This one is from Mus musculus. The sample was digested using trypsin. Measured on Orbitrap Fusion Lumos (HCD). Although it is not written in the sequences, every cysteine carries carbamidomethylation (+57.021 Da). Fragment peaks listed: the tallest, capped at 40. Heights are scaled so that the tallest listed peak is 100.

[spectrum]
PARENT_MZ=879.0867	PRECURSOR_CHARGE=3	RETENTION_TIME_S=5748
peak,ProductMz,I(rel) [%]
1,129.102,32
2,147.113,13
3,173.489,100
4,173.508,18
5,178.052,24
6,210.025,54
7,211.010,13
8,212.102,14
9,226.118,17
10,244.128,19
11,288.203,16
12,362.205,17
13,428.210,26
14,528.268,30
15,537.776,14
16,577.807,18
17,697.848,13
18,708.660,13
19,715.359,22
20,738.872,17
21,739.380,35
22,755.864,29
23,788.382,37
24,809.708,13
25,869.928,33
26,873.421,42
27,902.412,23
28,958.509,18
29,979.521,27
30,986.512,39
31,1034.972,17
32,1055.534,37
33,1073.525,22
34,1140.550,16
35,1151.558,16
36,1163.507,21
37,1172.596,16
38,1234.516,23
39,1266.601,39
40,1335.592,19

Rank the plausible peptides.
RCVDALSAISVQTATCNPEAESQK
Confidence: confident, 99%
Alternative assignments: none in contention

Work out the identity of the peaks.
873.421 is b8, 986.512 is b9, 1055.534 is b10-H2O, 788.382 is y7, 129.102 is y1-H2O, 528.268 is b10-H2O++, 428.210 is b8-H2O++, 902.412 is y8, 1234.516 is y11, 715.359 is b6, 1073.525 is b10, 1163.507 is y10, 1335.592 is y12, 577.807 is b11-H2O++, 362.205 is y3, 1172.596 is b11, 1151.558 is y22-NH3++, 212.102 is int(NP), 147.113 is y1

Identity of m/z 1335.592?
It is y12 at m/z 1335.592: the last 12 residues (TATCNPEAESQK), charge 1+.

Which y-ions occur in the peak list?
y1, y3, y7, y8, y10, y11 and y12.

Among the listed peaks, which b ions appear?
b6, b8, b9, b10 and b11.

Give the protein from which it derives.
Macrophage mannose receptor 1 (Mrc1, Q61830), residues 34 to 57.